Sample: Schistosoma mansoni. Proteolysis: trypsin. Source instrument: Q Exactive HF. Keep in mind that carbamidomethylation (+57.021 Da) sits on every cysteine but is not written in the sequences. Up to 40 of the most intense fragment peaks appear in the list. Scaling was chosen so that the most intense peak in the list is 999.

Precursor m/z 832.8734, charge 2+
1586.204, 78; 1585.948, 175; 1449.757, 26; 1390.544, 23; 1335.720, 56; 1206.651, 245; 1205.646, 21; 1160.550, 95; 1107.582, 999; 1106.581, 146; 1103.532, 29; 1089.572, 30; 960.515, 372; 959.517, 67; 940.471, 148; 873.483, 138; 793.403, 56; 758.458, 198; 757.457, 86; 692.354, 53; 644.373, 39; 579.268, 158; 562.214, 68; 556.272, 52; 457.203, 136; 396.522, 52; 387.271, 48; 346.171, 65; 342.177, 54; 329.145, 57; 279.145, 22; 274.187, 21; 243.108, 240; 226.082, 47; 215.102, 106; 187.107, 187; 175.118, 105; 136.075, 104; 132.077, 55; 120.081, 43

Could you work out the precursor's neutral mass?
The expression (m/z − 1.00728) × 2 evaluates to 1663.732 Da.

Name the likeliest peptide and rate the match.
[-17.0265]-QETYGYFTLPFCR, 99%

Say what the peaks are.
| m/z | ion |
|---|---|
| 579.268 | y4 |
| 940.471 | y7 |
| 175.118 | y1 |
| 136.075 | imm. Y |
| 1160.550 | y9 |
| 562.214 | b5 |
| 793.403 | y6 |
| 692.354 | y5 |
| 120.081 | imm. F |
| 1103.532 | y8 |
Likely also present: DVNQVFSDIQELVR/2 at m/z 831.43, with b2 215.102, y2 274.187, b3 329.145, y3 387.271, b4 457.203, b5 556.272, y5 644.373, y6 757.457, y8 959.517, y9 1106.581, y10 1205.646